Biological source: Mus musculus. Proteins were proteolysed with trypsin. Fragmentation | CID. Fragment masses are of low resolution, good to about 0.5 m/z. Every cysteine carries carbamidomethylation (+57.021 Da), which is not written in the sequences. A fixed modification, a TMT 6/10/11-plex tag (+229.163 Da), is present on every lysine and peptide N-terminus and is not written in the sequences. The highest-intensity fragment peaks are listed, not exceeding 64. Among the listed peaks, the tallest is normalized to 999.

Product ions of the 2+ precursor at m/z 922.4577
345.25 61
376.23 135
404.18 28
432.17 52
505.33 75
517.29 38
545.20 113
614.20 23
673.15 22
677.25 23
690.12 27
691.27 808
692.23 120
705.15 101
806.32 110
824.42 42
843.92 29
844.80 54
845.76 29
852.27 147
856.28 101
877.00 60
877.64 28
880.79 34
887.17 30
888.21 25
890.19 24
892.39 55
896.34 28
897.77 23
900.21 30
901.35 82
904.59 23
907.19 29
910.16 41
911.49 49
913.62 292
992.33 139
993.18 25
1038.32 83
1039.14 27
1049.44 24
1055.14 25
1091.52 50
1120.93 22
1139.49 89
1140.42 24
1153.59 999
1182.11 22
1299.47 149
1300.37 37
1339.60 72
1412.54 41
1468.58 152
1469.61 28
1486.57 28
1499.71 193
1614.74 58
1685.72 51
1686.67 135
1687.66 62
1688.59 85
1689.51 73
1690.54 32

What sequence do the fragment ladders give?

Converting the precursor at m/z 922.4577 (2+) to neutral mass gives 1842.901 Da.

Starting from water plus a proton (19.018), the y series reads from the C-terminus:
y1 376.23: +357.21 = K(+229.16)
y2 505.33: +129.10 = E
y3 691.27: +185.94 = W
y4 806.32: +115.05 = D
y5 992.33: +186.01 = W
y6 1139.49: +147.16 = F
y7 1299.47: +159.98 = C(+57.02)
y8 1412.54: +113.07 = L/I
y9 1499.71: +87.17 = S
Final y -> MH+: 344.20 = D with the terminal +229.16

Start at 1.007 (a proton) and follow the b series from the N-terminus:
b1 345.25: +344.24 = D with the terminal +229.16
b2 432.17: +86.92 = S
b3 545.20: +113.03 = L/I
b4 705.15: +159.95 = C(+57.02)
b5 852.27: +147.12 = F
b6 1038.32: +186.05 = W
b7 1153.59: +115.27 = D
b8 1339.60: +186.01 = W
b9 1468.58: +128.98 = E
Whole peptide (MH+, less water) minus the last b ion: 357.32 = K(+229.16)

Matched peptide: DSICFWDWEK. Calculated mass: 1842.902 Da. The steps do not tell L from I, so the letters chosen there are not shown by the ladders.

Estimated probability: 0.99
Ions assigned: b1 at 345.25, y1 at 376.23, a2 at 404.18, b2 at 432.17, y2 at 505.33, a3 at 517.29, b3 at 545.20, a4 at 677.25, y3 at 691.27, y3 13C at 692.23, b4 at 705.15, y4 at 806.32, a5 at 824.42, b5 at 852.27, p-H2O²⁺ at 913.62, y5 at 992.33, y5 13C at 993.18, b6 at 1038.32, b6 13C at 1039.14, y6 at 1139.49, y6 13C at 1140.42, b7 at 1153.59, y7 at 1299.47, y7 13C at 1300.37, b8 at 1339.60, y8 at 1412.54, b9 at 1468.58, b9 13C at 1469.61, y9 at 1499.71